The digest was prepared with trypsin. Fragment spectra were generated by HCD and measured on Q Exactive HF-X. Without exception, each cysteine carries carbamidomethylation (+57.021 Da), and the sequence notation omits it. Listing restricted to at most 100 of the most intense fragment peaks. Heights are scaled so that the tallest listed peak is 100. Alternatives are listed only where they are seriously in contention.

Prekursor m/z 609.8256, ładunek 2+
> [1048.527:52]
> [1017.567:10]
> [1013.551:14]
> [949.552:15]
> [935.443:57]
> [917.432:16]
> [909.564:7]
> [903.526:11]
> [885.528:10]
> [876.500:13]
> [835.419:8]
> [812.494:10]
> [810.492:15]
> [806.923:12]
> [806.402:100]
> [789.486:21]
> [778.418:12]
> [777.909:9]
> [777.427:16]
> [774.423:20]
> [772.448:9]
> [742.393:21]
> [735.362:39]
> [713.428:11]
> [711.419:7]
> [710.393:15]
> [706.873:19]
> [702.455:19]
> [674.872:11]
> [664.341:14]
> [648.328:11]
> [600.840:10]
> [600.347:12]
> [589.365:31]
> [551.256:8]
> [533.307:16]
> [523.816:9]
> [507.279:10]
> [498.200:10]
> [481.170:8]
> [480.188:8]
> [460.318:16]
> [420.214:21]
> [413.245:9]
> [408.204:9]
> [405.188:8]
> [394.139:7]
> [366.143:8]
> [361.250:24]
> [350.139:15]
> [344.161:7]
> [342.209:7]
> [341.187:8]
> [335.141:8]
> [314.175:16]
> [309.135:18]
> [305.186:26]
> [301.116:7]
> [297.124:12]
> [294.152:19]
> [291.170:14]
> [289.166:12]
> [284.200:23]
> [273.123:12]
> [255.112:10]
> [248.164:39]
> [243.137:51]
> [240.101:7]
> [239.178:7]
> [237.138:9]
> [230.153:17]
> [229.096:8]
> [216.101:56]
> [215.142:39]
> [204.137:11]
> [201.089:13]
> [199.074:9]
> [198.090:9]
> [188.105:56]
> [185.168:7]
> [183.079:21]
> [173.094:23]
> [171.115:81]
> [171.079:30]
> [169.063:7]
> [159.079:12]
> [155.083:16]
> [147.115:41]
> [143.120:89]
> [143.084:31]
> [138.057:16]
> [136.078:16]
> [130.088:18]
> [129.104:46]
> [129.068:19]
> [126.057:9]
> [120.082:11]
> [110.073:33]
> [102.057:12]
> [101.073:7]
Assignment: AVLEASDIDTGK
Estimated probability: 0.99
Elemental formula: C51H87N13O21; Calculated monoisotopic mass: 1217.6139 Da; Precursor mass error: +18.6 ppm; Taxon: Carnobacterium divergens; Neutral mass: 1217.637 Da; Residues the ladder does not order: A1-V2, D7-I8
Fragment annotation: immonium E = 102.057, y1-H2O = 129.104, y1-NH3 = 130.088, a2 = 143.120, y1 = 147.115, b2 = 171.115, y2 = 204.137, b3 = 284.200, y3 = 305.186, LEA internal = 314.175, VLE internal = 342.209, b4 = 413.245, y4 = 420.214, y6 = 648.328, y7 = 735.362, y8 = 806.402, y9-H2O = 917.432, y9 = 935.443, y10 = 1048.527
Probable co-eluting peptide: EANNSIEVITK, 2+, precursor 609.33. Ions: b2 = 201.089, y2 = 248.164, y3 = 361.250, y4 = 460.318, y5 = 589.365, y7 = 789.486, y8 = 903.526, y9 = 1017.567